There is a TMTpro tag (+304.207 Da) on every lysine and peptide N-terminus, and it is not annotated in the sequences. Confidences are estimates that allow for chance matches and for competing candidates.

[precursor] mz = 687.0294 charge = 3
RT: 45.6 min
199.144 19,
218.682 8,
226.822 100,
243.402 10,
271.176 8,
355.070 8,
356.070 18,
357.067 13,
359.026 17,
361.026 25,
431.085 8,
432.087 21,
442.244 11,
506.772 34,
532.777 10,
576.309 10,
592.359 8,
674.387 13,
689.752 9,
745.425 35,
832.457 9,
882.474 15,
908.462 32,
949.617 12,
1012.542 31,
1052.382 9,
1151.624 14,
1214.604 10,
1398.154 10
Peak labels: 271.176 y2-NH3 | 576.309 y11++ | 592.359 b3 | 674.387 y6 | 745.425 y7 | 882.474 y8 | 908.462 b6 | 1151.624 y11
Suggested sequence: VTSSNDPTAHAEVSAIR - 0.90
Formula: C80[13C]7H144N24[15N]2O31 | Precursor error: -0.1 ppm | Explained intensity: 26% | Backbone bonds with an ion: 5 of 16 | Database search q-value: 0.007 | From protein: Cytidine/deoxycytidylate deaminase family protein (Bd0085, Q6MRJ4) | Taxon: Bdellovibrio bacteriovorus | Precursor neutral mass: 2058.066 Da

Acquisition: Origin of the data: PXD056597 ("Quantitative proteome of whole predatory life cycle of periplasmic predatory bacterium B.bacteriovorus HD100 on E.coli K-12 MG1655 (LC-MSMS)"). The sample is from Bdellovibrio bacteriovorus HD100. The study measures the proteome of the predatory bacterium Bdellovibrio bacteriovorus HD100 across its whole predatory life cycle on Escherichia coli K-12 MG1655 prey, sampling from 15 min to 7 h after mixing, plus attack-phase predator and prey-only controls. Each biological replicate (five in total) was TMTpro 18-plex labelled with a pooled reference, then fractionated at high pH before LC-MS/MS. Experimental condition: strain: HD100 and K-12 MG1655; material: cell pellet; genotype: wild type; medium: Ca/HEPES buffer. The enzyme used for digestion was trypsin. Instrument for these spectra: Orbitrap Fusion Lumos.